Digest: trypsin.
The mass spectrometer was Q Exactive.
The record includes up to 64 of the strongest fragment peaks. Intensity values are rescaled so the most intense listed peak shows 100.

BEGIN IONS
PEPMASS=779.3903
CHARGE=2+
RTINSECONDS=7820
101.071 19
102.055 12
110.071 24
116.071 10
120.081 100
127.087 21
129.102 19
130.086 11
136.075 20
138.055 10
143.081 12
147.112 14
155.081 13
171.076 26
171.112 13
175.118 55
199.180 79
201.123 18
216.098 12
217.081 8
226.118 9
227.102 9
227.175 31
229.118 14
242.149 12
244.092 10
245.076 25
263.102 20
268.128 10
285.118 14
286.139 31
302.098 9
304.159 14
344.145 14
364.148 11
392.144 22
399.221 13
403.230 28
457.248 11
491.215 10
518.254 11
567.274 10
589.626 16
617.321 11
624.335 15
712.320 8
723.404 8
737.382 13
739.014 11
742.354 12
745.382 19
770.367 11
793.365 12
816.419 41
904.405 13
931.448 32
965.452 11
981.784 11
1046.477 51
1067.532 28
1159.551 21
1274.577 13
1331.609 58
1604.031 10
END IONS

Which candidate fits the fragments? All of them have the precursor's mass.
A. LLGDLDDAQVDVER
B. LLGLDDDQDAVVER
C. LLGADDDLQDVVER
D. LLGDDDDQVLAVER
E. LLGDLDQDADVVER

Chosen: A (LLGDLDDAQVDVER). Matching the b and y ions to the spectrum gives 15 for A, 10 for B, 8 for C, 8 for D and 11 for E.

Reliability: confident, 99%
Identified fragments:
101.071 immonium Q
102.055 immonium E
175.118 y1
199.180 a2
227.175 b2
286.139 LGD internal
302.098 DDA internal
304.159 y2
344.145 DLD internal
399.221 b4
403.230 y3
518.254 y4
617.321 y5
742.354 b7
745.382 y6
816.419 y7
931.448 y8
1046.477 y9
1159.551 y10
1274.577 y11
1331.609 y12